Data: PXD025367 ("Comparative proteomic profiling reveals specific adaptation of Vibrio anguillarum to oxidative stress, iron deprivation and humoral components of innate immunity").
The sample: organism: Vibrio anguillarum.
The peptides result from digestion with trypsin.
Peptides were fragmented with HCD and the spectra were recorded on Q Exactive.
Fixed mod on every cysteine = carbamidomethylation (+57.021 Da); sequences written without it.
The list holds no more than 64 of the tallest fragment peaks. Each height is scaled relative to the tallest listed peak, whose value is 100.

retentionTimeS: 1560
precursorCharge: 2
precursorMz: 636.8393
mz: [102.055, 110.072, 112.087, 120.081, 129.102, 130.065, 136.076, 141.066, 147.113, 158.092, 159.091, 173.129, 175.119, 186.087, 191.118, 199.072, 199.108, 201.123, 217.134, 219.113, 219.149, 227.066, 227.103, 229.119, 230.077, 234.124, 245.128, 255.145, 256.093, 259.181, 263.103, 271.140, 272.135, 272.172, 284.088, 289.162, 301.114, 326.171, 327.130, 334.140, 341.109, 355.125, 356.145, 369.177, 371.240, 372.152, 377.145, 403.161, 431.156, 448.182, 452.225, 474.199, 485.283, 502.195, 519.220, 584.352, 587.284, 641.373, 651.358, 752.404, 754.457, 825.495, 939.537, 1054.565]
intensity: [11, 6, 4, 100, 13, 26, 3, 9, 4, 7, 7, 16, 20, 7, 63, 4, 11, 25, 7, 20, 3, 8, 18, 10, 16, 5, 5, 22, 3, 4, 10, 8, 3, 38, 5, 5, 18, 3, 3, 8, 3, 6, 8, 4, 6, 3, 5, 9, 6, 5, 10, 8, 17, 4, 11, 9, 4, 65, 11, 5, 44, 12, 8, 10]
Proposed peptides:
#1 AFDNALGVNVPR: near certain
Chemical formula: C56H89N17O17 | Monoisotopic mass: 1271.6622 Da | Backbone bonds with an ion: 10 of 11 | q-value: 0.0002 | Neutral mass: 1271.664 Da | Stretches of unproven order: A1-F2
Fragment assignments:
* 112.09 = immonium R-NH3
* 120.08 = immonium F
* 158.09 = y1-NH3
* 175.12 = y1
* 186.09 = internal NA
* 191.12 = a2
* 219.11 = b2
* 230.08 = internal DN
* 255.15 = y2-NH3
* 263.10 = internal FD
* 271.14 = internal GVN
* 272.17 = y2
* 301.11 = internal DNA
* 334.14 = b3
* 371.24 = y3
* 377.15 = internal FDN
* 431.16 = b4-NH3
* 448.18 = b4
* 485.28 = y4
* 502.20 = b5-NH3
* 519.22 = b5
* 584.35 = y5
* 641.37 = y6
* 754.46 = y7
* 825.50 = y8
* 939.54 = y9
* 1054.57 = y10